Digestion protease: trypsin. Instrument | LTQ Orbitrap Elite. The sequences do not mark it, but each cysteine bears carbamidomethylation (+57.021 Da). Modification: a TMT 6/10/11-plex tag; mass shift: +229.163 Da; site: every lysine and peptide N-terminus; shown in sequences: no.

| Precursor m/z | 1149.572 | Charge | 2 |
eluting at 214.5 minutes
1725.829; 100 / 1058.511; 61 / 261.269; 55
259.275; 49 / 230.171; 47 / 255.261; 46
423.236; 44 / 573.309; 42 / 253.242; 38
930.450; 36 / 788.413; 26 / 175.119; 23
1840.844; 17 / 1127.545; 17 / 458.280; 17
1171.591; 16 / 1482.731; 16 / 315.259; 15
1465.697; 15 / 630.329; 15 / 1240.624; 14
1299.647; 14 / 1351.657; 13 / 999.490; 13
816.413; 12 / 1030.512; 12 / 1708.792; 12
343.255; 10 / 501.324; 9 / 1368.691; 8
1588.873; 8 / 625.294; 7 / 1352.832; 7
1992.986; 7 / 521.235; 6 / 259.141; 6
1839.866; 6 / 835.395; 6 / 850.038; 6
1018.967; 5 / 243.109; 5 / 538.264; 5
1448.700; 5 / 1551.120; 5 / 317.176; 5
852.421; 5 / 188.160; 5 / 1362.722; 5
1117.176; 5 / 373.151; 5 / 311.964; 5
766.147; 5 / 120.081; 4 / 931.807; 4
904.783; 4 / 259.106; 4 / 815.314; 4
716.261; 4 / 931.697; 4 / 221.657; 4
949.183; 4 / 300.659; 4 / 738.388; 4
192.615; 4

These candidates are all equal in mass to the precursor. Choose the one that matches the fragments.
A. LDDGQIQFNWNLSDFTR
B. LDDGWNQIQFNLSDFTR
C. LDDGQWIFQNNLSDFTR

LDDGWNQIQFNLSDFTR, option B. Ion matches (b and y): 12 for A, 22 for B and 12 for C.

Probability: 99%
Fragment assignments: 1725.829 (y14); 1058.511 (b7); 230.171 (whole tag); 423.236 (y3); 573.309 (b3); 930.450 (b6); 788.413 (a5); 175.119 (y1); 1840.844 (y15); 1127.545 (y9); 458.280 (b2); 1171.591 (b8); 1482.731 (y12); 315.259 (a1); 1465.697 (y12-NH3); 630.329 (b4); 1240.624 (y10); 1299.647 (b9); 1351.657 (y11-NH3); 999.490 (y8); 816.413 (b5); 1030.512 (a7); 1708.792 (y14-NH3); 343.255 (b1); 1368.691 (y11); 625.294 (y5); 521.235 (y4-NH3); 259.141 (y2-NH3); 835.395 (y7-NH3); 243.109 (int(NQ)); 538.264 (y4); 852.421 (y7); 120.081 (immonium F); 738.388 (y6)